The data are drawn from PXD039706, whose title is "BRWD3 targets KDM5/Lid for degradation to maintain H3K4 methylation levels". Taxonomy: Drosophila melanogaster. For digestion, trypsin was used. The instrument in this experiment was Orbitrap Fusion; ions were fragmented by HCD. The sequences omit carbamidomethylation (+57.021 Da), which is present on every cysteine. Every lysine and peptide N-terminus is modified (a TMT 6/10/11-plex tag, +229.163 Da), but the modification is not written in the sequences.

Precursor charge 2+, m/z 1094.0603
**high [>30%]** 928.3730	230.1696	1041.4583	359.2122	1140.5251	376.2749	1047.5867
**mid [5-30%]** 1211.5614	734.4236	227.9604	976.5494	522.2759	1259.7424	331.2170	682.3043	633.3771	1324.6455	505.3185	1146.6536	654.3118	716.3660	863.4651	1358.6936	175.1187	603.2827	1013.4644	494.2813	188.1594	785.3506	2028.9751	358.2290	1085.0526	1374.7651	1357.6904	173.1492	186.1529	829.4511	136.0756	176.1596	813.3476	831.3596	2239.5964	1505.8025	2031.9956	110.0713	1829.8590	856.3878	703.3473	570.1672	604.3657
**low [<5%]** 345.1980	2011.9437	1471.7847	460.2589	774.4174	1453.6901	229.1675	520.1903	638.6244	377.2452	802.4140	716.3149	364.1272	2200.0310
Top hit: EYCMDLVALETQEK
Confidence: 0.99
Runners-up: none
Modified residues: only the fixed ones
Chemical formula: C89[13C]8H157N19[15N]2O31S2
Monoisotopic mass: 2186.1005 Da
Precursor mass error: +2.5 ppm
Backbone bonds with an ion: 13 of 13
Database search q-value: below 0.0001
Organism: Drosophila melanogaster
Assigned peaks: 928.3730 b5, 230.1696 whole tag, 1041.4583 b6, 359.2122 b1, 1140.5251 b7, 376.2749 y1, 1047.5867 y7, 1211.5614 b8, 734.4236 y4, 976.5494 y6, 522.2759 b2, 1259.7424 y9, 331.2170 a1, 682.3043 b3, 633.3771 y3, 1324.6455 b9, 505.3185 y2, 1146.6536 y8, 654.3118 a3, 863.4651 y5, 1013.4644 a6, 494.2813 a2, 785.3506 a4, 1085.0526 precursor-H2O^2+, 1374.7651 y10, 136.0756 immonium Y, 813.3476 b4, 1505.8025 y11, 570.1672 internal YCMD, 1453.6901 b10, 520.1903 internal CMDL